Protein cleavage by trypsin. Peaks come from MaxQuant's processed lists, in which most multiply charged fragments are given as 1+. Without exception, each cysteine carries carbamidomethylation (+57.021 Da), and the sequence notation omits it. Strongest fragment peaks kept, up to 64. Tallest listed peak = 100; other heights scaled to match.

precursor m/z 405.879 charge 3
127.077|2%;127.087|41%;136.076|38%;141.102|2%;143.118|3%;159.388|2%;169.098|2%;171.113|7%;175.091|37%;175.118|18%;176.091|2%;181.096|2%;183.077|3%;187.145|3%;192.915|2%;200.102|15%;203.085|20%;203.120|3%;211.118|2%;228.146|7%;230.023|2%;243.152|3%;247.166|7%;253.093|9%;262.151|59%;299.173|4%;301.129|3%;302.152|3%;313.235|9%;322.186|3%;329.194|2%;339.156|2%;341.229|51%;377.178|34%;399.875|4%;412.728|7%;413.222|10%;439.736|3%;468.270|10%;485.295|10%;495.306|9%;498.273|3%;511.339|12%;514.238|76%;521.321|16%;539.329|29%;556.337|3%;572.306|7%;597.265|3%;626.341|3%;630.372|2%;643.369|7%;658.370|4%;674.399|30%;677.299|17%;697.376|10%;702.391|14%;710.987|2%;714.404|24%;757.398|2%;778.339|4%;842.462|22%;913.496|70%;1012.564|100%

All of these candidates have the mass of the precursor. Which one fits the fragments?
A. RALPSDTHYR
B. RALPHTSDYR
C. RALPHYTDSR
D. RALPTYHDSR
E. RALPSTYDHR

D fits best. Matched ions (b and y): 4 for A, 4 for B, 6 for C, 10 for D and 4 for E.

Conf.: confident, 99%
Fragment annotation: 136.08 imm. Y, 175.12 y1, 211.12 b2-NH3, 228.15 b2, 253.09 int HD, 262.15 y2, 301.13 int YH, 313.24 a3, 339.16 y5^2, 341.23 b3, 377.18 y3, 399.88 precursor-H2O^3, 511.34 a5, 514.24 y4, 521.32 b5-H2O, 539.33 b5, 674.40 a6, 677.30 y5, 702.39 b6